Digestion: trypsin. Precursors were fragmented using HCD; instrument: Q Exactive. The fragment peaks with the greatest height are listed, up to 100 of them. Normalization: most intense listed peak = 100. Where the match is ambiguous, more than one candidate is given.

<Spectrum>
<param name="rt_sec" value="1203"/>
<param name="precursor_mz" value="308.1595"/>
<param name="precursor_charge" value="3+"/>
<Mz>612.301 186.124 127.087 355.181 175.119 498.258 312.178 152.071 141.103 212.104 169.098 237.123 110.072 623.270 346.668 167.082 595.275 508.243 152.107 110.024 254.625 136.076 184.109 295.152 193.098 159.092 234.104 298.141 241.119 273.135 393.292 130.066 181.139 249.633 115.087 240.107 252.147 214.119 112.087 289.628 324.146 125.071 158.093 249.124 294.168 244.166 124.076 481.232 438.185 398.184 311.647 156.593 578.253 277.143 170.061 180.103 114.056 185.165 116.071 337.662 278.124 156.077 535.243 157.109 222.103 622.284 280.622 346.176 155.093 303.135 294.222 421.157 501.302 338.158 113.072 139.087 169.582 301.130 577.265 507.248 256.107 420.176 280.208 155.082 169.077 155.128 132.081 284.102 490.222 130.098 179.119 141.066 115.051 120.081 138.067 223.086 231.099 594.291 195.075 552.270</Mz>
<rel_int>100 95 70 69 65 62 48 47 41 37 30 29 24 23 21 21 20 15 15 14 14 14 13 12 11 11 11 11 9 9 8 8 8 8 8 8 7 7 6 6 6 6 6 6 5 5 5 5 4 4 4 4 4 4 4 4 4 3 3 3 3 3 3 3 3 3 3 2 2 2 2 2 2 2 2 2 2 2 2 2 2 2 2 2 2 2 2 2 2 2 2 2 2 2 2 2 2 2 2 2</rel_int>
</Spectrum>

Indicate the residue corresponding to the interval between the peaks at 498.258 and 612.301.
Here the gap is 114.043, a match for asparagine (N) with its residue mass of 114.043.

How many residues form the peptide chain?
Length: 7 residues.

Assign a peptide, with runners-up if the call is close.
{"NVPNWHR": "99%"}

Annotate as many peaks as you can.
- immonium H, 110.072
- immonium R-17, 112.087
- y2(2+), 156.593
- y1-18, 157.109
- y1-17, 158.093
- immonium W, 159.092
- y1, 175.119
- int. PN-28, 184.109
- a2, 186.124
- int. PN, 212.104
- b2, 214.119
- y5(3+), 237.123
- y3-17(2+), 241.119
- y3(2+), 249.633
- int. NW-28, 273.135
- y2-18, 294.168
- y2-17, 295.152
- y4-17(2+), 298.141
- int. NW, 301.130
- y2, 312.178
- int. WH, 324.146
- y5-17(2+), 346.668
- y5(2+), 355.181
- int. PNW, 398.184
- y3-17, 481.232
- y3, 498.258
- int. PNWH, 535.243
- y4-18, 594.291
- y4-17, 595.275
- y4, 612.301